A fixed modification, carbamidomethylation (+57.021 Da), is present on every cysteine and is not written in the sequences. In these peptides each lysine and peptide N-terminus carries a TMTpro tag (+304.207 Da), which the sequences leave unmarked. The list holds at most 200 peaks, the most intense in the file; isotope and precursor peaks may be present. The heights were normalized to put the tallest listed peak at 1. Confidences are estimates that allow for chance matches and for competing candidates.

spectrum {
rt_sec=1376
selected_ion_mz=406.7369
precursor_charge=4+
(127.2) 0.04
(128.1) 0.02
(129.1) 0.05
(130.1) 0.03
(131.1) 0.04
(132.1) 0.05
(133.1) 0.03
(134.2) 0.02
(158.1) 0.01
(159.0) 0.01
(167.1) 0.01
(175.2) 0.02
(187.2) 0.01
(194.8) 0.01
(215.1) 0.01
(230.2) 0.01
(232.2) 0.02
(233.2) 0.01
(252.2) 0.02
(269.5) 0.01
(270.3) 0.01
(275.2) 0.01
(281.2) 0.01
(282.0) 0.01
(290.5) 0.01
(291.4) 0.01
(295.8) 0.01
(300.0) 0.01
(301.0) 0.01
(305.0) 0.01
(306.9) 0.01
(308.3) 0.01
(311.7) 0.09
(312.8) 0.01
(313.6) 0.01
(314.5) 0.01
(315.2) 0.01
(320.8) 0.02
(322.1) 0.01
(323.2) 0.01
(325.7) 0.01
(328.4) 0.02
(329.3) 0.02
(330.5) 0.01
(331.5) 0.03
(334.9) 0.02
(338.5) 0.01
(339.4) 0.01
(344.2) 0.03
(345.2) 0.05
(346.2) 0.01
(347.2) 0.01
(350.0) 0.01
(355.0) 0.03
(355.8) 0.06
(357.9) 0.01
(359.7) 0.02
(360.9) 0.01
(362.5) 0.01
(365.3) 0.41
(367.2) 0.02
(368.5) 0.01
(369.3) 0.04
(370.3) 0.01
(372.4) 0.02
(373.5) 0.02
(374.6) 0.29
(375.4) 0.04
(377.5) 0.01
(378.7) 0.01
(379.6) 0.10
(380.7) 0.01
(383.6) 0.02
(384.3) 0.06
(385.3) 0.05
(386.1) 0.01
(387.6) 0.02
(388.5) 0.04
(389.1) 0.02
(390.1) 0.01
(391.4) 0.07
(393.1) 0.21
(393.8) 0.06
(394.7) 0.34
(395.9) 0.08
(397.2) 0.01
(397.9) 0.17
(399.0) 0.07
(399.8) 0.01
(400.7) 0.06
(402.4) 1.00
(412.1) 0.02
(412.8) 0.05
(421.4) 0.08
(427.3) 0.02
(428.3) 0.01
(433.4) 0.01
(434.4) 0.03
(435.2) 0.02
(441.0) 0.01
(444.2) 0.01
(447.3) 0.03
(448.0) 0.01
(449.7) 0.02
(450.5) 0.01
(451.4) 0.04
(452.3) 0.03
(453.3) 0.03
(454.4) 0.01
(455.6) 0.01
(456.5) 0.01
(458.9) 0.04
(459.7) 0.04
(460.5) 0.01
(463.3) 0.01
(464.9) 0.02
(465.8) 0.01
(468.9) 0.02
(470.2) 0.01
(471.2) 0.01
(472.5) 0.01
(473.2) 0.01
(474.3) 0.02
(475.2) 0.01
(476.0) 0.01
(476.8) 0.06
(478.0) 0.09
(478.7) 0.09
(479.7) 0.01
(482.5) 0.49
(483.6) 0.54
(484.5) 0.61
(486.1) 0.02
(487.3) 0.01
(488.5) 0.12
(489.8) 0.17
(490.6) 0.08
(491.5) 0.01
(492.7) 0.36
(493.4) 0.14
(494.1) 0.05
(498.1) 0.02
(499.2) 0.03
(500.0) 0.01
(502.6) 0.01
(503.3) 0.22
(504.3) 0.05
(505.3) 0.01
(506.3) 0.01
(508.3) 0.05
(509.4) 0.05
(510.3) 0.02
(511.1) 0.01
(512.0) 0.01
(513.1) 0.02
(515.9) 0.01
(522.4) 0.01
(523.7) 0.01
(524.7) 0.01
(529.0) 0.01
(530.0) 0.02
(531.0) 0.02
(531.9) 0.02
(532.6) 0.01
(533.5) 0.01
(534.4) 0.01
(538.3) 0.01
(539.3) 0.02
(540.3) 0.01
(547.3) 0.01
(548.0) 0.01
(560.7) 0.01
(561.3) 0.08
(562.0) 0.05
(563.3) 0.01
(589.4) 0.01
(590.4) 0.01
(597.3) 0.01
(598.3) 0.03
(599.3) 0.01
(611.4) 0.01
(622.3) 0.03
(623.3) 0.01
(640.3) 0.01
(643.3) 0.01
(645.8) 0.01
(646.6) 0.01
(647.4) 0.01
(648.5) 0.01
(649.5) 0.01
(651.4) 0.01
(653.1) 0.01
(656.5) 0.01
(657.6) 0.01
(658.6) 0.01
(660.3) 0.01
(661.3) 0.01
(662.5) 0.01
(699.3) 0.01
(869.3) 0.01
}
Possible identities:
1. KSCHTGLGR, probability 99%
Chemical formula: C56[13C]14H120N18[15N]4O19S | Calculated mass: 1622.9172 Da | Error: +0.8 ppm | Bonds covered: 4 of 8 | Neutral mass: 1622.918 Da | Order not shown by the fragments: K1-C3, T5-G6, G8-R9
Fragment assignments:
m/z 232.2: y2
m/z 311.7: y6-H2O^2+
m/z 345.2: y3
m/z 374.6: b4^3+
m/z 492.7: b3^2+
m/z 503.3: y5
m/z 504.3: y5 13C
m/z 561.3: b4^2+

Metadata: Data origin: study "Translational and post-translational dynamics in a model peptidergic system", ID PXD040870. Organism(s): Rattus norvegicus. The sample: strain: Sprague Dawley; material: supraoptic nucleus (neuronal cell bodies); group: treatments mixed within TMT plex: control and 48 h water deprivation; fraction: 13. Proteins were subjected to digestion with trypsin. Mass spectrometer Orbitrap Fusion Lumos, fragmentation CID. Low-resolution MS/MS; allow 0.5 m/z on fragment masses.